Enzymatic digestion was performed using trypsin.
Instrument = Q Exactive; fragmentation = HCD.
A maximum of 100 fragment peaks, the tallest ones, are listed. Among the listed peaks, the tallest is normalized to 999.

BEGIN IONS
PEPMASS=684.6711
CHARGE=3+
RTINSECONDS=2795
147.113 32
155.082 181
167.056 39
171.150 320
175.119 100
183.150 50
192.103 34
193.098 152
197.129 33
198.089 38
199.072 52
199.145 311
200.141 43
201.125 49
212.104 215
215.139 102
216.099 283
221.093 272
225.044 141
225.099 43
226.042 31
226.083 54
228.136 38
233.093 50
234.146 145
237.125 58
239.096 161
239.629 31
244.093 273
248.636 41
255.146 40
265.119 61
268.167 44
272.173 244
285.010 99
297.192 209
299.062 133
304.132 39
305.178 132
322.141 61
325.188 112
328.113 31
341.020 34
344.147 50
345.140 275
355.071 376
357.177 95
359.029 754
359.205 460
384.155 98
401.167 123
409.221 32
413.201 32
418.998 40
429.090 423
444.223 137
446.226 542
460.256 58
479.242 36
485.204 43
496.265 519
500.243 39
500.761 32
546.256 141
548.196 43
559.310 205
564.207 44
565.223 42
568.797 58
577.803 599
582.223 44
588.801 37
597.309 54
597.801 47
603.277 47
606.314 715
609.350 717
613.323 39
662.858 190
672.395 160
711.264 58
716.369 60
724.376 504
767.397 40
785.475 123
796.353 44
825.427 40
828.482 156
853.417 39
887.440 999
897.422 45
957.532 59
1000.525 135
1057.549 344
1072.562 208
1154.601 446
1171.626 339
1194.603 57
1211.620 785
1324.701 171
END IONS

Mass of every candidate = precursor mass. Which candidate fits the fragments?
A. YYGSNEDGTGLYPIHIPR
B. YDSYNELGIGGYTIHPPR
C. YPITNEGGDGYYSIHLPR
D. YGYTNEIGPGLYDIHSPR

Option D. Count of matched b and y ions: 3 for A, 3 for B, 2 for C and 22 for D.

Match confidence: almost certain
Peak assignments: 155.082 int. GP | 175.119 y1 | 193.098 a2 | 198.089 int. TN-H2O | 212.104 int. GPG | 216.099 int. TN | 221.093 b2 | 225.099 int. HS | 226.083 int. NE-H2O | 237.125 int. YT-CO | 239.629 y4-H2O++ | 244.093 int. NE | 248.636 y4++ | 255.146 y2-NH3 | 265.119 int. YT | 268.167 int. IGP | 272.173 y2 | 304.132 int. GYT-H2O | 305.178 y5++ | 322.141 int. GYT | 325.188 int. IGPG | 345.140 int. TNE | 357.177 int. NEI | 359.205 y3 | 384.155 b3 | 444.223 y7++ | 479.242 y4-NH3 | 485.204 b4 | 496.265 y4 | 500.761 y8++ | 546.256 int. PGLYD | 568.797 y10-H2O++ | 577.803 y10++ | 582.223 b5-NH3 | 597.309 y11-H2O++ | 597.801 y11-NH3++ | 606.314 y11++ | 609.350 y5 | 662.858 y12++ | 711.264 b6-NH3 | 724.376 y6 | 887.440 y7 | 1000.525 y8 | 1057.549 y9 | 1154.601 y10 | 1194.603 y11-NH3 | 1211.620 y11 | 1324.701 y12